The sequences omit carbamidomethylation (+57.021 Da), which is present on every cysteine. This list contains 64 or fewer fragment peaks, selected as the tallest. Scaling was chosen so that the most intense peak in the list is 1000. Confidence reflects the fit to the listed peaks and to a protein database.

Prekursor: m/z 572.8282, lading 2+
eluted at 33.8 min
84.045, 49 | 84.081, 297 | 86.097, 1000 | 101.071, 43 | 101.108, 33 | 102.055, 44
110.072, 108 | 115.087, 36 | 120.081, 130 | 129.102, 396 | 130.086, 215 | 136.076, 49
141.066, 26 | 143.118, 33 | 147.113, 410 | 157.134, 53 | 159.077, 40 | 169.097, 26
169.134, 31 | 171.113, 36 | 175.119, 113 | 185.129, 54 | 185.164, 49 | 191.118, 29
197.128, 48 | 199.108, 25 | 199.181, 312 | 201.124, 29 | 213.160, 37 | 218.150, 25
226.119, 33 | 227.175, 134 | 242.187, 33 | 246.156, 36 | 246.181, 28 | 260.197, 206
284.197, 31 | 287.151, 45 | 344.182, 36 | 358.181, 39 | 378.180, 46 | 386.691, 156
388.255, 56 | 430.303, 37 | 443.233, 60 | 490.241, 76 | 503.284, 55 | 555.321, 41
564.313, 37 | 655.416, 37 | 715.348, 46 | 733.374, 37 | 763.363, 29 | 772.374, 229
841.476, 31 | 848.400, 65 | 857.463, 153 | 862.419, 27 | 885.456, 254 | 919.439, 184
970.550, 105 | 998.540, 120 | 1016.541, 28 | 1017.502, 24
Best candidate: FRGEPQGLLK
Assignment confidence: confident
PTMs: none
Precursor error: +1.6 ppm
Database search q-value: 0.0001
Labelled peaks: y1 = 147.113 | y2 = 260.197 | y4 = 430.303 | y6 = 655.416 | y8 = 841.476 | b4 = 490.241 | b6 = 715.348 | b6++ = 358.181 | b7 = 772.374 | b7++ = 386.691 | b8 = 885.456 | b8++ = 443.233 | b9 = 998.540 | y1-H2O = 129.102 | y1-NH3 = 130.086 | y2-H2O = 242.187 | b2-NH3 = 287.151 | b7-NH3++ = 378.180 | a8 = 857.463 | a9 = 970.550 | precursor-NH3++ = 564.313 | internal GL-CO = 143.118 | internal GL = 171.113 | internal PQ = 226.119 | internal GLL = 284.197 | imm E-H2O = 84.045 | imm K-NH3 = 84.081 | imm L/I = 86.097 | imm Q = 101.071 | imm K = 101.108 | imm E = 102.055 | imm F = 120.081
Probable co-eluting peptide: LLADTEDGLAK, 2+, precursor 573.31. Ions: y2 = 218.150 | b2 = 227.175 | y4 = 388.255 | y5 = 503.284 | y7 = 733.374 | y8 = 848.400 | y9 = 919.439

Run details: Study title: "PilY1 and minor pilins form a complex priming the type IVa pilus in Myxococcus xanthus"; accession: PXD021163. The sample comes from Myxococcus xanthus DK 1622. The sample: strain: DK1622 derivative. Enzyme used for proteolysis: trypsin. The peptides were measured on Q Exactive.